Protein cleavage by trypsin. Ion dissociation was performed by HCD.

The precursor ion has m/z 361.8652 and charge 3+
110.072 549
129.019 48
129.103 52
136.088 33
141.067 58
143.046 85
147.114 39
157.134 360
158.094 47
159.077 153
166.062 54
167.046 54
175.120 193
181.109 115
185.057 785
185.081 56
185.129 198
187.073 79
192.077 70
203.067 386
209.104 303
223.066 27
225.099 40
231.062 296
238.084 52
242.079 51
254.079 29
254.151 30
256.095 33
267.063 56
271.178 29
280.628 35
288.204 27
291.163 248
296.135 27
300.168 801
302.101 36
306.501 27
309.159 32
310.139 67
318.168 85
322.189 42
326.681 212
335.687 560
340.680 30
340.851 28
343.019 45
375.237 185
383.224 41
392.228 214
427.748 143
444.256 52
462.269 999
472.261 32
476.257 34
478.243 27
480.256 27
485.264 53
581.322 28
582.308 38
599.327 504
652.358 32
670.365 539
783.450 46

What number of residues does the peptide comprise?
It contains 8 residues.

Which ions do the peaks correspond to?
{"129.10": "y1-H2O", "147.11": "y1", "254.15": "y4^2", "335.69": "y5^2", "392.23": "y6^2", "485.26": "y7^2", "670.37": "y5", "783.45": "y6"}

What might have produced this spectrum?
NWLYRFGK [98%]

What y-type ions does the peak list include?
y1, y4, y5, y6 and y7.

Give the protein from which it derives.
Mitochondrial transcription factor 1 (MTF1, P14908), residues 158 to 165.

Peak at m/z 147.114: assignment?
m/z 147.114 is y1: the last residue (K), charge 1+.